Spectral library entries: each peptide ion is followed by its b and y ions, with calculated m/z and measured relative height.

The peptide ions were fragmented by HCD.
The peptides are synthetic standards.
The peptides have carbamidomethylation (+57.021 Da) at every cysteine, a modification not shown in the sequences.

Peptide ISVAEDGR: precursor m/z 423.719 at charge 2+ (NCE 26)
[
  [201.123] 36 <b(2)>
  [232.140] 15 <y(2)>
  [300.192] 4 <b(3)>
  [323.661] 13 <y(6)++>
  [347.167] 8 <y(3)>
  [367.177] 2 <y(7)++>
  [371.229] 2 <b(4)>
  [476.210] 25 <y(4)>
  [547.247] 85 <y(5)>
  [646.315] 89 <y(6)>
  [733.348] 100 <y(7)>
]

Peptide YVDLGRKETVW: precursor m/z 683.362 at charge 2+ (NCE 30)
[
  [205.097] 100 <y(1)>
  [263.139] 64 <b(2)>
  [304.166] 26 <y(2)>
  [378.166] 56 <b(3)>
  [494.782] 40 <y(8)++>
  [552.296] 38 <y(9)++>
  [581.317] 84 <b(10)++>
  [601.830] 23 <y(10)++>
  [875.473] 26 <y(7)>
  [961.510] 24 <b(8)>
  [988.557] 24 <y(8)>
  [1062.558] 14 <b(9)>
  [1103.584] 80 <y(9)>
  [1161.626] 25 <b(10)>
]

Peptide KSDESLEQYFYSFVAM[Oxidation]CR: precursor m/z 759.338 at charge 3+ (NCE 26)
[
  [175.119] 12 <y(1)>
  [326.649] 6 <y(5)++>
  [331.161] 2 <b(3)>
  [335.150] 12 <y(2)>
  [395.185] 5 <b(7)++>
  [400.183] 11 <y(6)++>
  [443.699] 6 <y(7)++>
  [459.214] 7 <b(8)++>
  [460.204] 3 <b(4)>
  [482.185] 30 <y(3)>
  [525.231] 11 <y(8)++>
  [540.746] 24 <b(9)++>
  [547.236] 2 <b(5)>
  [553.222] 100 <y(4)>
  [598.765] 3 <y(9)++>
  [614.280] 20 <b(10)++>
  [652.291] 67 <y(5)>
  [660.320] 13 <b(6)>
  [695.812] 11 <b(11)++>
  [739.328] 15 <b(12)++>
  [789.362] 15 <b(7)>
  [799.359] 50 <y(6)>
  [812.862] 3 <b(13)++>
  [862.396] 6 <b(14)++>
  [886.391] 73 <y(7)>
  [917.421] 41 <b(8)>
  [1049.454] 53 <y(8)>
  [1051.448] 8 <b(17)++>
  [1080.484] 53 <b(9)>
  [1196.523] 14 <y(9)>
  [1227.553] 39 <b(10)>
  [1390.616] 7 <b(11)>
  [1477.648] 2 <b(12)>
  [1624.717] 2 <b(13)>
]

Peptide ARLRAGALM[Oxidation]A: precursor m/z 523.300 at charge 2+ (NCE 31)
[
  [228.146] 7 <b(2)>
  [237.090] 19 <y(2)>
  [284.688] 2 <b(5)++>
  [313.198] 2 <b(6)++>
  [348.717] 4 <b(7)++>
  [350.174] 3 <y(3)>
  [405.259] 9 <b(8)++>
  [478.777] 19 <b(9)++>
  [487.782] 100 <y(9)++>
  [497.331] 4 <b(4)>
  [705.371] 1 <y(7)>
  [809.510] 3 <b(8)>
  [818.455] 9 <y(8)>
]

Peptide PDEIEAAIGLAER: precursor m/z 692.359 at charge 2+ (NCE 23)
[
  [175.119] 9 <y(1)>
  [213.087] 35 <b(2)>
  [304.162] 8 <y(2)>
  [342.130] 84 <b(3)>
  [375.199] 24 <y(3)>
  [455.214] 68 <b(4)>
  [488.283] 14 <y(4)>
  [545.304] 100 <y(5)>
  [584.256] 45 <b(5)>
  [586.320] 2 <y(11)++>
  [655.293] 35 <b(6)>
  [658.388] 56 <y(6)>
  [726.330] 45 <b(7)>
  [729.425] 58 <y(7)>
  [800.462] 66 <y(8)>
  [839.415] 28 <b(8)>
  [896.436] 7 <b(9)>
  [929.505] 83 <y(9)>
  [1009.520] 5 <b(10)>
  [1042.589] 22 <y(10)>
  [1080.557] 2 <b(11)>
  [1171.632] 16 <y(11)>
  [1209.600] 2 <b(12)>
  [1286.659] 11 <y(12)>
]